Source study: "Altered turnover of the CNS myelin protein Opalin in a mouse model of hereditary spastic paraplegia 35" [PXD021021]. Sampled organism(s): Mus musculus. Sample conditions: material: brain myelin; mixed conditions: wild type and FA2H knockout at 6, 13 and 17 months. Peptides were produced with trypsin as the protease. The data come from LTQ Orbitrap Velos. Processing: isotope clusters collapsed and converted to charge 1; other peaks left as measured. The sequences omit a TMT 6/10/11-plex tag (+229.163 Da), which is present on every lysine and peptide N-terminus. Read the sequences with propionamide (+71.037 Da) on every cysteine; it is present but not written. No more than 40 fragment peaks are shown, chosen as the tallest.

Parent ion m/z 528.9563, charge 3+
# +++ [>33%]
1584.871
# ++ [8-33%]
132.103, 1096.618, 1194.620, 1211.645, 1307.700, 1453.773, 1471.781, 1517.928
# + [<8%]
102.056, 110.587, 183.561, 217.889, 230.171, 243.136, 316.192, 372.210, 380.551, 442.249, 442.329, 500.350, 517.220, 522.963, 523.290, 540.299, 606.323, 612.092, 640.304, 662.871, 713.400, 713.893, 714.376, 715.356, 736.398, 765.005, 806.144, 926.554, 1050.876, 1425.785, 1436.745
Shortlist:
1. ASSRPRPDDLEI, 0.90
Modifications: only the fixed ones; Molecular formula: C64[13C]4H114N19[15N]O23; Theoretical neutral mass: 1583.8470 Da; Matched intensity: 71%; Protein match: Gap junction alpha-1 protein (Gja1, P23242); Position in protein: 371-382; Stretches of unproven order: A1-R4, P5-D8
Marked peaks: 102.056 -> imm(E) | 132.103 -> y1 | 230.171 -> whole tag | 243.136 -> y2-H2O | 316.192 -> b4++ | 522.963 -> precursor-H2O+++ | 523.290 -> precursor-NH3+++ | 540.299 -> b8-NH3++ | 606.323 -> b9++ | 662.871 -> b10++ | 1096.618 -> b8 | 1194.620 -> b9-NH3 | 1211.645 -> b9 | 1307.700 -> b10-NH3 | 1425.785 -> a11 | 1436.745 -> b11-NH3 | 1453.773 -> b11 | 1584.871 -> precursor